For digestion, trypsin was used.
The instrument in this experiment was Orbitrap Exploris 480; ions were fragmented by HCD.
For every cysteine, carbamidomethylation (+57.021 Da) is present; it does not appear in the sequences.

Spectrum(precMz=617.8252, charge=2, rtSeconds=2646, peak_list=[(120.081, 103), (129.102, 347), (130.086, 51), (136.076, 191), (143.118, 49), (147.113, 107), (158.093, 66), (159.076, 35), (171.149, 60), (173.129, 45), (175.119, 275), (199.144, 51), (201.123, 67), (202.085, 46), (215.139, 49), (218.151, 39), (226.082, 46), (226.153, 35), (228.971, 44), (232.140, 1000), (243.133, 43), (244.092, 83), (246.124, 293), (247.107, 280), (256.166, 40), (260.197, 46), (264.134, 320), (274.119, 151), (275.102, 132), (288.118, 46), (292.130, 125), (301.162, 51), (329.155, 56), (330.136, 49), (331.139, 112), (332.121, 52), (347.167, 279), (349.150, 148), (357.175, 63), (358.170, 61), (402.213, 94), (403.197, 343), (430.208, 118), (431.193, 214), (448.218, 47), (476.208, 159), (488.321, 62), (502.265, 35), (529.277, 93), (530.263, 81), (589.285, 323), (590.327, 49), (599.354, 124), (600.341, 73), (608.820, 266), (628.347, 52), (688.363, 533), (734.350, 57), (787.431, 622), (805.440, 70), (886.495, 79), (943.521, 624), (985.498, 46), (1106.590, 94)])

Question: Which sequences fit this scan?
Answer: QYGVVVIEN(deam)GR
Confidence: 99%

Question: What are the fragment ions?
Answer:
- 136.076: Imm-Y
- 158.093: y(1)-NH3
- 171.149: VV-CO internal
- 175.119: y(1)
- 199.144: VV internal
- 215.139: IE-CO internal
- 232.140: y(2)
- 243.133: IE internal
- 256.166: GVV internal
- 264.134: a(2)
- 274.119: b(2)-H2O
- 275.102: b(2)-NH3
- 292.130: b(2)
- 329.155: y(3)-H2O
- 330.136: y(3)-NH3
- 331.139: b(3)-H2O
- 332.121: b(3)-NH3
- 347.167: y(3)
- 349.150: b(3)
- 430.208: b(4)-H2O
- 431.193: b(4)-NH3
- 448.218: b(4)
- 476.208: y(4)
- 529.277: b(5)-H2O
- 530.263: b(5)-NH3
- 608.820: parent-H2O++
- 628.347: b(6)-H2O
- 688.363: y(6)
- 787.431: y(7)
- 886.495: y(8)
- 943.521: y(9)
- 985.498: b(9)-H2O
- 1106.590: y(10)

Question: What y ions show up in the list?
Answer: y1, y2, y3, y4, y6, y7, y8, y9 and y10.